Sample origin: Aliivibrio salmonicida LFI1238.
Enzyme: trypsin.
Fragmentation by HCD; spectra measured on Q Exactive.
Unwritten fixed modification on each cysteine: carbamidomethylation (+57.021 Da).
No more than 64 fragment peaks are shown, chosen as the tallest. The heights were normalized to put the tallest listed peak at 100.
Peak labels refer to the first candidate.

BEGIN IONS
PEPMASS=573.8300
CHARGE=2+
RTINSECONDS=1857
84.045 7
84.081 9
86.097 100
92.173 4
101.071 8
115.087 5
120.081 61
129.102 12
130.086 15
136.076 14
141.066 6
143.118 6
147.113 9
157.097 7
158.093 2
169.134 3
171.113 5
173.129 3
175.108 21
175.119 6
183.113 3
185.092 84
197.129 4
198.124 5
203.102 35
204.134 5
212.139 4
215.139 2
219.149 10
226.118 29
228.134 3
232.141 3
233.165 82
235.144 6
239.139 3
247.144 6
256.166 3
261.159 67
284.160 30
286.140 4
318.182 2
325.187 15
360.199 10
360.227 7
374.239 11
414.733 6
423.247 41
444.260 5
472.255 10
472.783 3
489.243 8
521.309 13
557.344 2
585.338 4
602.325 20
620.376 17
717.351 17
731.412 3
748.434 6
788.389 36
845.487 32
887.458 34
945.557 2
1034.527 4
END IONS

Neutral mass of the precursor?
That works out to 1145.645 Da: (m/z − 1.00728) × 2.

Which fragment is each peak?
y1 +K: 147.113
y2 +G: 204.134
y4 +IG: 374.239
y5 +F: 521.309
y6 +V: 620.376
y7 +Q: 748.434
y8 +P: 845.487
y8^2+: 423.247
y9^2+ +V: 472.783
b2 +TT: 203.102
y1-H2O: 129.102
y1-NH3: 130.086
y7-NH3: 731.412
y8-NH3^2+: 414.733
b2-H2O: 185.092
b3-H2O: 284.160
a2: 175.108
internal-IG-CO: 143.118
internal-VP-CO: 169.134
internal-IG: 171.113
internal-VP: 197.129
internal-PQ-CO: 198.124
internal-VF-CO: 219.149
internal-PQ: 226.118
internal-QV: 228.134
internal-VF: 247.144
internal-FIG: 318.182
internal-VPQ: 325.187
internal-PQVF: 472.255
internal-PQVFI: 585.338
Imm-Q-NH3: 84.045
Imm-K-NH3: 84.081
Imm-L/I: 86.097
Imm-Q: 101.071
Imm-F: 120.081

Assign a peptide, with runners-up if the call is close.
* TTVPQVFIGGK: near certain, 99%
Likely co-fragmented peptide: IFVADLEQGR (2+, m/z 574.31): y1 175.119, y2 232.141, b2 261.159, y3 360.199, b3 360.227, y4 489.243, y5 602.325, y6 717.351, y7 788.389, y8 887.458, y9 1034.527